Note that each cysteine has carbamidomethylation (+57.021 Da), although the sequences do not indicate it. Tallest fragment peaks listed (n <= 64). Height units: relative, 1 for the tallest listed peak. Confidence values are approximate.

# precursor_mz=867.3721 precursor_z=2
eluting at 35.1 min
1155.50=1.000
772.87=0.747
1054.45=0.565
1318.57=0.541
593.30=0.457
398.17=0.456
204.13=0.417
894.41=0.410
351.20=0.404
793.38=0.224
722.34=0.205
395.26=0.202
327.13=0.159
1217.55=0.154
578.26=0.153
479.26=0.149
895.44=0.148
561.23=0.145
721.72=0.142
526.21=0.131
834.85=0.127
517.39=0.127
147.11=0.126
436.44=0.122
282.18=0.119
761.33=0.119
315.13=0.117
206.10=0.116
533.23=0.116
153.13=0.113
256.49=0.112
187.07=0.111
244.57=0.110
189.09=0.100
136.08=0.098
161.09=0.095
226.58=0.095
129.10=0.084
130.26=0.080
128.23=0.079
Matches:
- ADAGTYTCTAENQFGK (secure, 99%)
Molecular formula: C72H108N20O28S
Share of listed intensity explained: 63%
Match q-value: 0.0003
Protein's organism: Mus musculus
Order taken from the database: A1-D2, A3-G4
Matched peaks: 1155.50 is y10, 1054.45 is y9, 1318.57 is y11, 593.30 is y5, 398.17 is b5-H2O, 204.13 is y2, 894.41 is y8, 351.20 is y3, 793.38 is y7, 722.34 is y6, 578.26 is y10++, 479.26 is y4, 561.23 is b6-H2O, 147.11 is y1, 315.13 is b4, 187.07 is b2, 136.08 is Imm-Y, 129.10 is y1-H2O

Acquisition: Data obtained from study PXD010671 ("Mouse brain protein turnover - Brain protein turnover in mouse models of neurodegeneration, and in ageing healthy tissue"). The sample was obtained from Mus musculus. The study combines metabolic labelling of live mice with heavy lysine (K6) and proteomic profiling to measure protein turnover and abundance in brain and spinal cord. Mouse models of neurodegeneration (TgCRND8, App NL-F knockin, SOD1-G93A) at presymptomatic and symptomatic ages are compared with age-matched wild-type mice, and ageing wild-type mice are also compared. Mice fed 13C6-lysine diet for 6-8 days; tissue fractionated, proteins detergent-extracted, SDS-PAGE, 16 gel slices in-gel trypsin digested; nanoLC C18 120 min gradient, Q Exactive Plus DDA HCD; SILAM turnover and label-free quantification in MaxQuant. The enzyme used for digestion was trypsin. Fragmentation used: HCD.